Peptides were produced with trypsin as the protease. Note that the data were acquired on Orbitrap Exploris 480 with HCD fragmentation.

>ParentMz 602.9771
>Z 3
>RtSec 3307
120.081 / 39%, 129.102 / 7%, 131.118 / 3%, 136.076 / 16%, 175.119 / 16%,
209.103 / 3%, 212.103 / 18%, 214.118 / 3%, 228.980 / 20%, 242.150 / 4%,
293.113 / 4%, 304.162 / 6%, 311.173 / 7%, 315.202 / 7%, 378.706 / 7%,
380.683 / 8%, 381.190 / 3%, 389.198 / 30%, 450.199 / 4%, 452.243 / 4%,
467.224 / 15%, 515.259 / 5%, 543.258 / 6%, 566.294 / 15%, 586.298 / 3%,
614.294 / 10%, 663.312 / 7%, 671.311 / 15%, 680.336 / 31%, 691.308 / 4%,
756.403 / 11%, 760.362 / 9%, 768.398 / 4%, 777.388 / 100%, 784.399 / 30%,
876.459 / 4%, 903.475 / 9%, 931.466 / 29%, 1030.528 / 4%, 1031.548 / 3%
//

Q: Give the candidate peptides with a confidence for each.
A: YELHAGVFIPNVYER (confidence 99%)

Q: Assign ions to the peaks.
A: 777.388: y6 | 120.081: imm. F | 680.336: y5 | 389.198: y6^2 | 212.103: int. PN | 175.119: y1 | 136.076: imm. Y | 566.294: y4 | 671.311: b6 | 467.224: y3 | 614.294: b5 | 760.362: y6-NH3 | 380.683: y6-NH3^2 | 311.173: int. PNV | 663.312: y5-NH3 | 543.258: b4 | 304.162: y2 | 515.259: a4 | 450.199: y3-NH3 | 293.113: b2 | 1030.528: b9 | 209.103: int. HA | 586.298: a5 | 214.118: int. NV

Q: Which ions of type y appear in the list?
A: y1, y2, y3, y4, y5 and y6.

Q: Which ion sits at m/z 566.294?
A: m/z 566.294 is due to y4, that is, the last 4 residues (VYER), charge 1+.